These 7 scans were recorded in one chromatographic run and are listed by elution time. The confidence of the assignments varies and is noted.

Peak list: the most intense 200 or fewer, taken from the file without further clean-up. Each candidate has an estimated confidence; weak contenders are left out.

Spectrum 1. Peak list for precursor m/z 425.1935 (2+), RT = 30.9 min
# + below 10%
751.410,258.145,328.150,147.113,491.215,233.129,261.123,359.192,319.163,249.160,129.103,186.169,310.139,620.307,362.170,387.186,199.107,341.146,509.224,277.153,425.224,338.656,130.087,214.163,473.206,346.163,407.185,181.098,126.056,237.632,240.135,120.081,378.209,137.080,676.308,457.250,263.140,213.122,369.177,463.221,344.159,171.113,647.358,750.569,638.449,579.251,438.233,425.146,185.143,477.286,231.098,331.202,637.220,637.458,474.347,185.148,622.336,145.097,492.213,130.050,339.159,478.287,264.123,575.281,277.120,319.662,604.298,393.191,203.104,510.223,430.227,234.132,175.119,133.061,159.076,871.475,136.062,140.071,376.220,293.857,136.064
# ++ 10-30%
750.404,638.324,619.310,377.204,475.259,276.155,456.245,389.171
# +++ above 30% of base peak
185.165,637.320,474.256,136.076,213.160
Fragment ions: none made
First choice: no peptide assigned

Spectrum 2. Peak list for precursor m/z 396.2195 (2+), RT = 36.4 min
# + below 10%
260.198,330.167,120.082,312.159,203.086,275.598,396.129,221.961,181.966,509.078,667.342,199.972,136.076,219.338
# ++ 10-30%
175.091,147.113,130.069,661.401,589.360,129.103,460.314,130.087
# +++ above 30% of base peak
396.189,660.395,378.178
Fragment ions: y6 at 660.395; a2 at 175.091; y1 at 147.113; y6 isotope at 661.401; y5 at 589.360; y1-H2O at 129.103; y4 at 460.314; y1-NH3 at 130.087; y2 at 260.198; int. ESL at 330.167; int. ESL-H2O at 312.159; b2 at 203.086
First choice: MAESLLK (prob. 90%)

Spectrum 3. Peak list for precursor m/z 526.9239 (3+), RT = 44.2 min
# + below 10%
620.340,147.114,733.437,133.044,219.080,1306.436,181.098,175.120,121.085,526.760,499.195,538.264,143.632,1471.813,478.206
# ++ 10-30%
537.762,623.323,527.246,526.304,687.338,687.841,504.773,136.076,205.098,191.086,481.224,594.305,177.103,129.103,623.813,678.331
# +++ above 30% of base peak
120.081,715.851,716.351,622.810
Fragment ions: none made
First choice: no confident match

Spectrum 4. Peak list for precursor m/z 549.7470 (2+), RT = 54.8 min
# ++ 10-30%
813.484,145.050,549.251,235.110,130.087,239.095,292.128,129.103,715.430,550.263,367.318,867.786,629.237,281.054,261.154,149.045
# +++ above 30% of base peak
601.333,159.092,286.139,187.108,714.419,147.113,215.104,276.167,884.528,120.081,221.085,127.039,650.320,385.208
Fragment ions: none made
First choice: none found
Seems to contain ions of: DVAVIPLDTR (2+, m/z 549.81): b2 at 215.104; y2 at 276.167; b3 at 286.139; b4 at 385.208; y5 at 601.333; y6 at 714.419; y7 at 813.484

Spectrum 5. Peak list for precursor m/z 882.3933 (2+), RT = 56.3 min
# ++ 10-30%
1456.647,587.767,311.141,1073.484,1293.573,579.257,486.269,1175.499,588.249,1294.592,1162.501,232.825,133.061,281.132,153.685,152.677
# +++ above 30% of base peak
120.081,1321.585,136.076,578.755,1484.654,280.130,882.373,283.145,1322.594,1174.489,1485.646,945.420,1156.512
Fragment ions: none made
First choice: no peptide assigned

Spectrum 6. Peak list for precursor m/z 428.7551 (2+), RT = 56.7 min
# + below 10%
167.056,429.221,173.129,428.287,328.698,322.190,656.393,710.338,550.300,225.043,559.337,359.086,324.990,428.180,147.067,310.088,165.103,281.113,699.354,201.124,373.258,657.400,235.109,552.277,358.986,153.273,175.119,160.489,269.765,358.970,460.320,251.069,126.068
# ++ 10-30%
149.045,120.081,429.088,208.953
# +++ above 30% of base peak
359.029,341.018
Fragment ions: a2 at 173.129; y5^2+ at 328.698; y5 at 656.393; y4 at 559.337; b2 at 201.124; y3 at 373.258; y5 isotope at 657.400; y1 at 175.119
First choice: SIPWVVR (prob. 45%); alternatively anything else (prob. 55%)

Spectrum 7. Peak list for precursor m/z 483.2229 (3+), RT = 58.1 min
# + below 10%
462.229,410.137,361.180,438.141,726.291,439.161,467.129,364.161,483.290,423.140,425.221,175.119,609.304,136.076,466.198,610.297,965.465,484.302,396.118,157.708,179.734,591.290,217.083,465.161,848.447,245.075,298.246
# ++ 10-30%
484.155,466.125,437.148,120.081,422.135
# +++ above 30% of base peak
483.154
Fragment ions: F immonium at 120.081; y4 at 462.229; y3 at 361.180; b6 at 726.291; y1 at 175.119; y5 at 609.304; y8 at 965.465; y5-H2O at 591.290; a2 at 217.083; b2 at 245.075
First choice: DETHWGLFTADR (prob. 95%)

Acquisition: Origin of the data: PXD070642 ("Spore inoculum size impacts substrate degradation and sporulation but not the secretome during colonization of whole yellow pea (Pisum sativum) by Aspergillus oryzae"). Species listed for the study: Lathyrus oleraceus and Aspergillus oryzae RIB40. The study asks how spore inoculum size affects solid-state fermentation of whole yellow pea by Aspergillus oryzae, grown for 7 days. Aqueous extracts of colonized peas from different inoculum sizes were compared by secretome proteomics, alongside enzyme assays, colonization, biomass loss and sporulation. Aqueous extracts of colonized peas; SDC lysis, TCEP/CAA reduction-alkylation, Lys-C/trypsin digestion, C18 cleanup; nanoLC C18 85 min gradient, Orbitrap Exploris 480 DDA HCD, technical triplicates. Recorded for this sample: material: aqueous extract of colonized pea; time: 7 days; medium: whole yellow pea (solid-state fermentation). Protein digestion was performed with trypsin. Instrument for these spectra: Orbitrap Exploris 480.